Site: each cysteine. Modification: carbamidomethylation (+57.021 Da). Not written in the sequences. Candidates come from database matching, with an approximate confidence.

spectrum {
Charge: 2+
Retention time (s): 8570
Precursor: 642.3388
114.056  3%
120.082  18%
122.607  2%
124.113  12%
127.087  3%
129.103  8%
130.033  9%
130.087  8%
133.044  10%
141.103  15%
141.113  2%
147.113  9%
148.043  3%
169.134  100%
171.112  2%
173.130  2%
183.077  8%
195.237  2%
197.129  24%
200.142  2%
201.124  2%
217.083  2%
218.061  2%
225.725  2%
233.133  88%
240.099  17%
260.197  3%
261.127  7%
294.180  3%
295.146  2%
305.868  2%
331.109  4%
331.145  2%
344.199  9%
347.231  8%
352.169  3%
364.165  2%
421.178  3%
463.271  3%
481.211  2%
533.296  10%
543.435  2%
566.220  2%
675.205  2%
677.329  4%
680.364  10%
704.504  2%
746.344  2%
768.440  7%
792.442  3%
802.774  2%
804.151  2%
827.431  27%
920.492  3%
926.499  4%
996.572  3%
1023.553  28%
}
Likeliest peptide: M(+15.99)LPVFFGESIK, probability 99%
Formula: C61H94N12O16S; Matched intensity: 54%; Protein match: Refilin-A (RFLNA, Q6ZTI6); Species: Homo sapiens; Observed mass: 1282.663 Da
Labelled peaks:
- 147.113: y1
- 260.197: y2
- 347.231: y3
- 533.296: y5
- 680.364: y6
- 827.431: y7
- 926.499: y8
- 1023.553: y9
- 261.127: b2
- 129.103: y1-H2O
- 130.087: y1-NH3
- 197.129: b2-CH4SO
- 294.180: b3-CH4SO
- 233.133: a2
- 173.130: int(SI-CO)
- 201.124: int(SI)
- 217.083: int(ES)
- 295.146: int(FF)
- 344.199: int(PVF)
- 352.169: int(FFG)
- 481.211: int(FFGE)
- 677.329: int(PVFFGE)
- 120.082: imm F

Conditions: The sample under study is from Homo sapiens. Conditions of this sample: strain: primary human umbilical vein endothelial cells (HUVEC); material: cells; extract: nuclear protein fraction; treatment: untreated control; method: Q Exactive, data-dependent label-free. The protease here was trypsin. Peptides were fragmented with HCD.